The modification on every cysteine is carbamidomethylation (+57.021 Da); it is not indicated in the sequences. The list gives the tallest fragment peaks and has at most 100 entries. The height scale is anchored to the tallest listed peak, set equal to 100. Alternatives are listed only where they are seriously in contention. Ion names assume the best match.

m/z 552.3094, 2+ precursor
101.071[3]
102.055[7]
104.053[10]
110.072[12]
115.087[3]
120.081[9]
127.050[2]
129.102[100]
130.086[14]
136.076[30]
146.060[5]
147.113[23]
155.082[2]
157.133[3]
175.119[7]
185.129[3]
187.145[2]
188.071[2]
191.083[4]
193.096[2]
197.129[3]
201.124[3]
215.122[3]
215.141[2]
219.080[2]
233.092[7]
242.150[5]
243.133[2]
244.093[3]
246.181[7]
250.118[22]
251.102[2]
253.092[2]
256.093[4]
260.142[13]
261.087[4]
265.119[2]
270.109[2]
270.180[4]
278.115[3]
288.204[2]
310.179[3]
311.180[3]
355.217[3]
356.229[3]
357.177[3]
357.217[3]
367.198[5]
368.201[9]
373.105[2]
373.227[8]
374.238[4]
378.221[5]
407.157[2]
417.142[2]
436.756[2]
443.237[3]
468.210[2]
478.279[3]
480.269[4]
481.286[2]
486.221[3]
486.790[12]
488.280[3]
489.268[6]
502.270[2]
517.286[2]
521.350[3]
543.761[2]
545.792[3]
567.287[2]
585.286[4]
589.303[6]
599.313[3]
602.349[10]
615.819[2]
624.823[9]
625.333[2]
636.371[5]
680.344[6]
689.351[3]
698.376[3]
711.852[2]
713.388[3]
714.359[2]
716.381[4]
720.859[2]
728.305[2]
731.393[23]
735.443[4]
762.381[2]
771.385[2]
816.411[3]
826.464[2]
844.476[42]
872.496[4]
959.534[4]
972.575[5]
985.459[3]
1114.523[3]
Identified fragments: y(1) +K at 147.113, y(2) +V at 246.181, y(3) +Q at 374.238, y(4) +D at 489.268, y(5) +L at 602.349, y(6) +E at 731.393, y(7) +I at 844.476, y(8) +K at 972.575, y(8) 2+ at 486.790, b(2) +MK at 260.142, b(3) +I at 373.227, b(4) +E at 502.270, y(1)-H2O at 129.102, y(1)-NH3 at 130.086, y(3)-H2O at 356.229, y(3)-NH3 at 357.217, y(6)-H2O at 713.388, y(7)-H2O at 826.464, y(8)-NH3 2+ at 478.279, b(3)-H2O at 355.217, b(6)-NH3 2+ at 357.177, int. ELDQ at 486.221, imm Q at 101.071, imm E at 102.055, imm M at 104.053
Leading candidate: MKIELDQVK (almost certain)
Theoretical neutral mass: 1102.6056 Da; Matched intensity: 51%; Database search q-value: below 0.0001; Protein: Coiled-coil domain-containing protein 90B, mitochondrial (Ccdc90b, Q8C3X2); Protein positions: 144-152
Likely interfering peptide: NYEASMSHVDKFVK, 3+, precursor 552.27. Ions: b(2) at 278.115, b(3) at 407.157, y(5) at 636.371, y(6) at 735.443, y(7) at 872.496, y(8) at 959.534

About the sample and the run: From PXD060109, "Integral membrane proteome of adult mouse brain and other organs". Material from Mus musculus was analysed. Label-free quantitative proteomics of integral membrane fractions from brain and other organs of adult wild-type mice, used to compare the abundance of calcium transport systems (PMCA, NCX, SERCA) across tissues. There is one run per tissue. Sample conditions: genotype: wild type; material: heart; extract: integral membrane fraction (carbonate-extracted); time: adult. The proteins had been digested by trypsin.